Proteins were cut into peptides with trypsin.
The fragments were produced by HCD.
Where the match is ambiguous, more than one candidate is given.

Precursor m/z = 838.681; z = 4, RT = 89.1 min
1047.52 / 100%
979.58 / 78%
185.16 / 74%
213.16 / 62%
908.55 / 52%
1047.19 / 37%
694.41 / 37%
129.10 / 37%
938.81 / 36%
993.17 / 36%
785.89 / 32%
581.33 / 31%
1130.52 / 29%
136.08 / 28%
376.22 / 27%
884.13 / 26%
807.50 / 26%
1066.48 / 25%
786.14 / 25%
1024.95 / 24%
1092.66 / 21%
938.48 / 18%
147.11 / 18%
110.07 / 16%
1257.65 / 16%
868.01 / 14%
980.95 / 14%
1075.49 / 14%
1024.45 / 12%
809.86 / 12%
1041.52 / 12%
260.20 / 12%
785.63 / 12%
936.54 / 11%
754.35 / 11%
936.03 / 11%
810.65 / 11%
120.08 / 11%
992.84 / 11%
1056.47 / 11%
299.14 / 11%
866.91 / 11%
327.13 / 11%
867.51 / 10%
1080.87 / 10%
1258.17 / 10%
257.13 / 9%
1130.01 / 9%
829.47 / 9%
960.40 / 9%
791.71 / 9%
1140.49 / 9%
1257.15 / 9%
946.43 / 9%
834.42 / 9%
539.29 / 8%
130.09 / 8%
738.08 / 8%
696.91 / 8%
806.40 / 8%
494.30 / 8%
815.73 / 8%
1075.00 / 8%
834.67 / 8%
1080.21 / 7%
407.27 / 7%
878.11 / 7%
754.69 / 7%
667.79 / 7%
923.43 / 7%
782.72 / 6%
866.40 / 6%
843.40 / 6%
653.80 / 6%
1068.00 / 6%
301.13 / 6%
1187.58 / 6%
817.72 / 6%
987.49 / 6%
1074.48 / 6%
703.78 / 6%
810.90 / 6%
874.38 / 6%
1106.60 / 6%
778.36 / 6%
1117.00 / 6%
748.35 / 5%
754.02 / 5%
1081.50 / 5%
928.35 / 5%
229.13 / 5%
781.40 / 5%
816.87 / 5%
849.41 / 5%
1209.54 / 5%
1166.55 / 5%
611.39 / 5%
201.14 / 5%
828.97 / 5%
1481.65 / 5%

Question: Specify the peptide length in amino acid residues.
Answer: A total of 29 residues.

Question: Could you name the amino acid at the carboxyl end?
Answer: K, lysine.

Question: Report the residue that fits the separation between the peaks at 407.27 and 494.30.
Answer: That is a gap of 87.03, so it matches serine (S) (residue mass 87.03).

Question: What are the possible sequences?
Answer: IVYYYHDADGHFHLIDGDKIATLISSFLK - 0.99

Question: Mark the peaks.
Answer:
ion	m/z
y1	147.11
y2	260.20
y3	407.27
y4	494.30
y5	581.33
y6	694.41
y7	807.50
y8	908.55
y9	979.58
y10	1092.66
y13^2	696.91
y16^2	867.51
y17^2	936.03
y20^2	1106.60
y20^3	738.08
y23^2	1257.15
y24^3	884.13
y25^3	938.48
y26^3	992.84
y27^3	1047.19
y28^3	1080.21
b2	213.16
b3	376.22
b4	539.29
b9	1140.49
b11^2	667.79
b12	1481.65
b13^2	809.86
b14^2	866.40
b18^2	1066.48
b19^2	1130.52
b19^3	754.02
b20^3	791.71
y1-H2O	129.10
y1-NH3	130.09
a2	185.16
prec-NH3^4	834.42
internal YY-CO	299.14
internal YH	301.13
internal YY	327.13
Imm-H	110.07
Imm-F	120.08
Imm-Y	136.08
prec-NH3^4 isotope	834.67
y16^2 isotope	868.01
y25^3 isotope	938.81
y26^3 isotope	993.17
y27^3 isotope	1047.52
y23^2 isotope	1257.65

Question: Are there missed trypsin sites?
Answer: Yes, 1: after K19.